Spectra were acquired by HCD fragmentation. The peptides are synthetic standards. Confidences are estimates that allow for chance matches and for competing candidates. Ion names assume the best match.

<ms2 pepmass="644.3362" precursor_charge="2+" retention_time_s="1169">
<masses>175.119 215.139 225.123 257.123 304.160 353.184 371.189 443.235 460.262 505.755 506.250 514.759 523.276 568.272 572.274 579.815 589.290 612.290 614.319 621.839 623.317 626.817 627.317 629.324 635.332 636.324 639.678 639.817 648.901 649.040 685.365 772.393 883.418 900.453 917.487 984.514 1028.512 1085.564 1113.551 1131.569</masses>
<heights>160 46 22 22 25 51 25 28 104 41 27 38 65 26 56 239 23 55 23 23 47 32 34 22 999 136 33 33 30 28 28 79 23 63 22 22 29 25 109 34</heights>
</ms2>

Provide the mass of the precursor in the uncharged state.
The value is 1286.658 Da, the product of (m/z − 1.00728) and 2.

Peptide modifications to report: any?
Modifications to report: none.

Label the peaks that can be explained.
y1: 175.12
a2: 215.14
b2-H2O: 225.12
internal QQ: 257.12
y2: 304.16
b3-H2O: 353.18
b3: 371.19
y3-NH3: 443.24
y3: 460.26
y8-NH3²⁺: 514.76
y8²⁺: 523.28
b5-H2O: 568.27
y4-NH3: 572.27
y9²⁺: 579.82
parent-H2O²⁺: 635.33
y5-NH3: 685.37
y6-NH3: 772.39
y7-NH3: 900.45
y7: 917.49
b8: 984.51
y8-NH3: 1028.51
a9: 1085.56
b9: 1113.55

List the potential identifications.
ELQQSLERER 0.99

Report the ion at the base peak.
m/z 635.332 is parent-H2O²⁺: the whole peptide after loss of water.